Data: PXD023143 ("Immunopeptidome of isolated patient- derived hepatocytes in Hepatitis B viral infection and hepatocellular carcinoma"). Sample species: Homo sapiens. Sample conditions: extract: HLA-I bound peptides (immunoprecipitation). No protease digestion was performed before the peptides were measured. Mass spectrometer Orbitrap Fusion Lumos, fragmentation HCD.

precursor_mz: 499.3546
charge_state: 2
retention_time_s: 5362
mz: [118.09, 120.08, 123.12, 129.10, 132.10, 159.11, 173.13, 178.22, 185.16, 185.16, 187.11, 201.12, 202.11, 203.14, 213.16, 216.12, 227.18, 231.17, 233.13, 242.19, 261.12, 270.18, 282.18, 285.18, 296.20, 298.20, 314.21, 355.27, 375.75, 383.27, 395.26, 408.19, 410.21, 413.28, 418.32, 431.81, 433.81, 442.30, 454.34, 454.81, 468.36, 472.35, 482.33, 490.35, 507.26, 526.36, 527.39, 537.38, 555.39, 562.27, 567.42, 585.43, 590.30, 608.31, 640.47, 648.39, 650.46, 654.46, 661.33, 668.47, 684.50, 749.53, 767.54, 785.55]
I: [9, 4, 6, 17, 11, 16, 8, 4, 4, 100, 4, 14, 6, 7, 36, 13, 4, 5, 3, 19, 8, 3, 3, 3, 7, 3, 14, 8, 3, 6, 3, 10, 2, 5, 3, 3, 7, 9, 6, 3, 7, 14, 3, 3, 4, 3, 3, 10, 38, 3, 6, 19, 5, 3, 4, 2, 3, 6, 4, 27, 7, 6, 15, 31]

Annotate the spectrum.
118.09 y1 +V, 231.17 y2 +L, 472.35 y4 +KL, 585.43 y5 +L, 684.50 y6 +V, 785.55 y7 +T, 213.16 b2 +IV, 314.21 b3 +T, 413.28 b4 +V, 526.36 b5 +L, 654.46 b6 +K, 767.54 b7 +L, 454.34 y4-H2O, 433.81 y8-H2O²⁺, 296.20 b3-H2O, 395.26 b4-H2O, 749.53 b7-H2O, 431.81 b8-H2O²⁺, 185.16 a2, 490.35 parent-H2O²⁺, 173.13 int(VT-CO), 201.12 int(VT), 227.18 int(LL), 242.19 int(LK), 355.27 int(LKL), 442.30 int(TVLK), 468.36 int(LKLL)

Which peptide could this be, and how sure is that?
IVTVLKLLV
Probability: 99%

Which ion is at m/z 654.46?
At m/z 654.46 the ion is b6, which denotes the first 6 residues (IVTVLK), charge 1+.

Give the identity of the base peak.
Peak at m/z 185.16, assigned a2: the first 2 residues (IV), charge 1+, minus CO.